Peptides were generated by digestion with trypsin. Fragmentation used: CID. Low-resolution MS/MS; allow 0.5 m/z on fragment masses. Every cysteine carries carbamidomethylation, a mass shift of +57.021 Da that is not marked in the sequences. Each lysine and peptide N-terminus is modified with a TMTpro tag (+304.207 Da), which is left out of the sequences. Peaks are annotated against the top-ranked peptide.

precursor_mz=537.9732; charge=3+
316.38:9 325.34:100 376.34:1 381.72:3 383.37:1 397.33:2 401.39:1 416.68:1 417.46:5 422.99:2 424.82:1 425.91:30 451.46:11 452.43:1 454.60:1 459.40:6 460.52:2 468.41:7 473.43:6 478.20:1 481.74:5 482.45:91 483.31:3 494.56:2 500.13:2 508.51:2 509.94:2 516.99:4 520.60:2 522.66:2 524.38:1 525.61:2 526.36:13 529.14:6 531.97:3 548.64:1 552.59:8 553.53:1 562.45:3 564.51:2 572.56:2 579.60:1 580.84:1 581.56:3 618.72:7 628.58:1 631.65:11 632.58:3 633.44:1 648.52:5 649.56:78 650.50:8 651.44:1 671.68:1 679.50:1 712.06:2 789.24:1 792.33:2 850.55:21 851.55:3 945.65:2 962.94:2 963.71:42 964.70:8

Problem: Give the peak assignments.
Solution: y3++ at 325.34, b6++ at 425.91, y1 at 451.46, y1 isotope at 452.43, b7-H2O++ at 473.43, b7++ at 482.45, y2 at 552.59, y2 isotope at 553.53, b9-H2O++ at 572.56, y3-H2O at 631.65, y3 at 649.56, y3 isotope at 650.50, b6 at 850.55, b6 isotope at 851.55, b7 at 963.71, b7 isotope at 964.70

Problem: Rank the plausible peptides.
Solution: GADMNGLPTK 99%

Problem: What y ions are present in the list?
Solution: y1, y2 and y3.